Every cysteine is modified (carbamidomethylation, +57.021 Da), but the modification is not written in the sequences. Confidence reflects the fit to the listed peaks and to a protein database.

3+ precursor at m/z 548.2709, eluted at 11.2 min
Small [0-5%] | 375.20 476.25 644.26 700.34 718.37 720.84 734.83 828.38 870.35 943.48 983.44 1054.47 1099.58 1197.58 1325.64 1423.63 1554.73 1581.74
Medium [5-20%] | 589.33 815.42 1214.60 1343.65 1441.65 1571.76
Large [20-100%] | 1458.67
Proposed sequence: AIDEDRQPELTAER [0.99]
PTMs: none; Molecular formula: C67H111N21O27; Calculated monoisotopic mass: 1641.7958 Da; Mass error: -3.0 ppm; Bond coverage: 11 of 13; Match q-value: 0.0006; Measured neutral mass: 1641.791 Da; Specificity: one end was not made by the enzyme
Labelled peaks: y3 = 375.20 | y4 = 476.25 | y5 = 589.33 | y6 = 718.37 | y12-18^2 = 720.84 | y7 = 815.42 | b7 = 828.38 | y8 = 943.48 | b9 = 1054.47 | y9 = 1099.58 | y10-17 = 1197.58 | y10 = 1214.60 | y11-18 = 1325.64 | y11 = 1343.65 | y12-17 = 1441.65 | y12 = 1458.67 | y13-17 = 1554.73 | y13 = 1571.76

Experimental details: For digestion, trypsin was used. Acquired on timsTOF Pro.